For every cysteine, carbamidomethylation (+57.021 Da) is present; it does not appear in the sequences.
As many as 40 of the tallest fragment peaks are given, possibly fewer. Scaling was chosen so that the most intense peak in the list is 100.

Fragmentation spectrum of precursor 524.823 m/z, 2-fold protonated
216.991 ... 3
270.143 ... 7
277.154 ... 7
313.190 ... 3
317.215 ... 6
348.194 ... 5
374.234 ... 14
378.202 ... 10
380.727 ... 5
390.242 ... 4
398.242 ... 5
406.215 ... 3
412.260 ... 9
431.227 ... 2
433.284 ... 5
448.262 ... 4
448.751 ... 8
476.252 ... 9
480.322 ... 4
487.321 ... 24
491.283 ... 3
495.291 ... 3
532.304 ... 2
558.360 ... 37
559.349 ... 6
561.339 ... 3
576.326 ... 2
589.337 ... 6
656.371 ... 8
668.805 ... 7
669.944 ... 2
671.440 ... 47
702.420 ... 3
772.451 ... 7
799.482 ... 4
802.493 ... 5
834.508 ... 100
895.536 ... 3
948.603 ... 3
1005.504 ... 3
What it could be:
* TLYLALGAVK (confidence 99%)
PTMs: none | Elemental formula: C50H85N11O13 | Calculated monoisotopic mass: 1047.6328 Da | Intensity explained: 63% | Backbone bonds with an ion: 6 of 9 | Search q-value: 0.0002 | From protein: Integrin alpha-9 (ITGA9, Q13797) | Location: 644-653 | Species: Homo sapiens | Precursor neutral mass: 1047.631 Da | Residues the ladder does not order: T1-L2, A8-K10
Ions assigned: y8 834.508; y7 671.440; y6 558.360; y5 487.321; y4 374.234; b3 378.202; int LY 277.154; y3 317.215; b4 491.283

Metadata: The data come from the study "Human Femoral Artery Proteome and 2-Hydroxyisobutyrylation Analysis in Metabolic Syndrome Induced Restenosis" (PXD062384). Species: Homo sapiens. Digestion protease: trypsin. The experiment used timsTOF Pro as its mass spectrometer. Fragment m/z values are singly charged equivalents where a charge could be assigned, and as recorded otherwise.